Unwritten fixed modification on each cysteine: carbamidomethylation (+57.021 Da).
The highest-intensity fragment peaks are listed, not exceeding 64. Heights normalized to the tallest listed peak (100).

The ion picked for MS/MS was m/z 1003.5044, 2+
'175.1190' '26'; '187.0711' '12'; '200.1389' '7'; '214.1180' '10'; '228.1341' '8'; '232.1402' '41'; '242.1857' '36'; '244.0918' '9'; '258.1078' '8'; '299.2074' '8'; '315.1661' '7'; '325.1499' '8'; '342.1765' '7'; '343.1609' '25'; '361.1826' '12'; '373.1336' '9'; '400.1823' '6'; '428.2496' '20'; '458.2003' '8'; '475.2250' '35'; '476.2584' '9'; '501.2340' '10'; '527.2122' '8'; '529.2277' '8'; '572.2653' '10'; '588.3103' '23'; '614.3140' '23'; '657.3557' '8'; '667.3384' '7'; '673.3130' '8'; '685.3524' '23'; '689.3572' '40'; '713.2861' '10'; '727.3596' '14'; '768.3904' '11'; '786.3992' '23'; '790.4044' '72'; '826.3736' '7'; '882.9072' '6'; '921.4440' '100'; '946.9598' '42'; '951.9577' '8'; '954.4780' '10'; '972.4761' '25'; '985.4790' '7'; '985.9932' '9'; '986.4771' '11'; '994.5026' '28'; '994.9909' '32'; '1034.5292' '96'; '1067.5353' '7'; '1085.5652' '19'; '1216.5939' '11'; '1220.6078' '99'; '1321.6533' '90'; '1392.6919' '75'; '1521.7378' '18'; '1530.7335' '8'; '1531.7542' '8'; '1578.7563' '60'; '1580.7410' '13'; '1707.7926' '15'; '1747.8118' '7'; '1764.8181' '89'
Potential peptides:
1. LKGEGEATWLMTTINEGR, 0.99
PTMs: none; Monoisotopic mass: 2004.9939 Da; Error: +0.2 ppm; Matched intensity: 85%; Species: Moorella thermoacetica; Measured neutral mass: 2004.994 Da
Peak identities: y1 at 175.1190 | y2 at 232.1402 | y3 at 361.1826 | y4 at 475.2250 | y5 at 588.3103 | y6 at 689.3572 | y7 at 790.4044 | y8 at 921.4440 | y9 at 1034.5292 | y10 at 1220.6078 | y11 at 1321.6533 | y12 at 1392.6919 | y13 at 1521.7378 | y14 at 1578.7563 | y15 at 1707.7926 | y16 at 1764.8181 | y16²⁺ at 882.9072 | y17²⁺ at 946.9598 | b2 at 242.1857 | b3 at 299.2074 | b4 at 428.2496 | b6 at 614.3140 | b7 at 685.3524 | b8 at 786.3992 | b9 at 972.4761 | b10 at 1085.5652 | b11 at 1216.5939 | y4-NH3 at 458.2003 | b7-H2O at 667.3384 | b8-H2O at 768.3904 | a7 at 657.3557 | parent-H2O²⁺ at 994.5026 | parent-NH3²⁺ at 994.9909 | int GE at 187.0711 | int IN-CO at 200.1389 | int IN at 228.1341 | int NE at 244.0918 | int GEA at 258.1078 | int KGE at 315.1661 | int GEGE at 373.1336

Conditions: The origin of the sample is Moorella thermoacetica ATCC 39073. For digestion, trypsin was used. Fragmentation was carried out by HCD, with Exactive Plus as the instrument.